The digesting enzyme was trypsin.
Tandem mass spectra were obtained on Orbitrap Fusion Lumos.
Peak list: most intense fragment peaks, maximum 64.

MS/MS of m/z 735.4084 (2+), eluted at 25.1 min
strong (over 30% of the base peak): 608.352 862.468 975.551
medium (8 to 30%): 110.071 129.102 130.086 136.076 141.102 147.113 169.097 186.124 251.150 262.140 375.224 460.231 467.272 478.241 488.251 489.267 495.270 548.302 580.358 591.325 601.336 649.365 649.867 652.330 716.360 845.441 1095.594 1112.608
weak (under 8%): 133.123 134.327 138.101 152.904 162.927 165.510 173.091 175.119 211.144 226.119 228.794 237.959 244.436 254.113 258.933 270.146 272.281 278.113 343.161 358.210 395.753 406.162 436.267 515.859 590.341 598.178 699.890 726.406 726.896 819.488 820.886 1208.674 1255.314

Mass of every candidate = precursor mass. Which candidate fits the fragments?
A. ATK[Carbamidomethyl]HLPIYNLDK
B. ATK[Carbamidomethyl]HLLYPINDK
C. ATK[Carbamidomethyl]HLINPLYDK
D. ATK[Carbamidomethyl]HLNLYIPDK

Candidate A: ATK[Carbamidomethyl]HLPIYNLDK.

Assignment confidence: 90%
Labelled peaks:
- Imm-H, 110.071
- y1-18, 129.102
- y1-17, 130.086
- Imm-Y, 136.076
- y1, 147.113
- b2, 173.091
- int(LP), 211.144
- int(HL), 251.150
- y2, 262.140
- int(YN), 278.113
- int(NLD), 343.161
- b3, 358.210
- y3, 375.224
- int(K[Carbamidomethyl]HL), 436.267
- a4, 467.272
- b4-17, 478.241
- int(PIYN), 488.251
- y4, 489.267
- b4, 495.270
- b9^2+, 548.302
- a5, 580.358
- b5-18, 590.341
- b5-17, 591.325
- int(PIYNL), 601.336
- b5, 608.352
- y10^2+, 649.365
- y10^2+ 13C, 649.867
- y5, 652.330
- y11^2+, 699.890
- int(PIYNLD), 716.360
- prec-18^2+, 726.406
- prec-17^2+, 726.896
- y7-17, 845.441
- y7, 862.468
- y8, 975.551
- b9, 1095.594
- y9, 1112.608
- b10, 1208.674